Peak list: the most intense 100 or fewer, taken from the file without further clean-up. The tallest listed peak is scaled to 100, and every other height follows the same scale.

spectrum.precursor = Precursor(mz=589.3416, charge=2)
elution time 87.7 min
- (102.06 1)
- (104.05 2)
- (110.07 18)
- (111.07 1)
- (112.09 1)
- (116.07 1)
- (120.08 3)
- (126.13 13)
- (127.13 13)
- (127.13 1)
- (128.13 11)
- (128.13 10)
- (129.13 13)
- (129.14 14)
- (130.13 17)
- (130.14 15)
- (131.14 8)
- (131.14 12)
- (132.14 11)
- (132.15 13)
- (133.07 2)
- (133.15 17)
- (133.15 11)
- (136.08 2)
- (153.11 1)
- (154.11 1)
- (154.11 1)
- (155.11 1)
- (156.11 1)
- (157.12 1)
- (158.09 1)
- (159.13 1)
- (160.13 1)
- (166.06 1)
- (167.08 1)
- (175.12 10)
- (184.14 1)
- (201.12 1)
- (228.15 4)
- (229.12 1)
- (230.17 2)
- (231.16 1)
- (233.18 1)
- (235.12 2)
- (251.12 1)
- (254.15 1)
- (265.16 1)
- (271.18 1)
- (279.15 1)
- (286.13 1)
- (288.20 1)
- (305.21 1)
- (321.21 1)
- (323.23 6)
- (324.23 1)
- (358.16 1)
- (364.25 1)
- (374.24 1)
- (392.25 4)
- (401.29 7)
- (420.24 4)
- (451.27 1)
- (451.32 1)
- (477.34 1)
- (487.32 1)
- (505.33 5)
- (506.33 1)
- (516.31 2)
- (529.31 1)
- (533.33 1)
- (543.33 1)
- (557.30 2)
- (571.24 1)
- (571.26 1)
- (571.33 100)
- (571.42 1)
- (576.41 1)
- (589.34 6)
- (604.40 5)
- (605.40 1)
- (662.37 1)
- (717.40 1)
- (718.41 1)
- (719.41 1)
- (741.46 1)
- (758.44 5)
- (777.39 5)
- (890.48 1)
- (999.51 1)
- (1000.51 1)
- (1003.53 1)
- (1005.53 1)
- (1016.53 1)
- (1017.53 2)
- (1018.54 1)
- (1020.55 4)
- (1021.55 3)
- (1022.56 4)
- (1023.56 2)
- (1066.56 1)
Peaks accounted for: imm E (102.06), imm R-NH3 (112.09), tag reporter (126.13), tag reporter (127.13), tag reporter (127.13), tag reporter (128.13), tag reporter (128.13), tag reporter (129.13), tag reporter (129.14), tag reporter (130.13), tag reporter (130.14), tag reporter (131.14), tag reporter (131.14), tag reporter (132.14), tag reporter (132.15), tag reporter (133.15), tag reporter (133.15), y1-NH3 (158.09), y1 (175.12), y2-NH3 (271.18), y2 (288.20), whole tag (305.21), int. LED (358.16), a1 (392.25), y3 (401.29), b1 (420.24), a2 (505.33), a2 isotope (506.33), y4 (516.31), b2 (533.33), precursor(2+) (589.34), b3 (662.37), y6 (758.44), b4 (777.39), b5 (890.48)
Candidates: {"(tmtpro)-DLEDLLR": "99%"}
Modifications: a TMTpro tag on the N-terminus | Monoisotopic mass: 1176.6675 Da | Error: +1.0 ppm | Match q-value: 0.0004 | Neutral mass: 1176.669 Da | Order taken from the database: none

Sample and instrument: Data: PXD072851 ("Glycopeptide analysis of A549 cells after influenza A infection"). Recorded for this sample: organism: Homo sapiens; influenza A virus; strain: A549; material: cells; fraction: F13. Cleavage enzyme: trypsin. MS2 fragmentation method: HCD.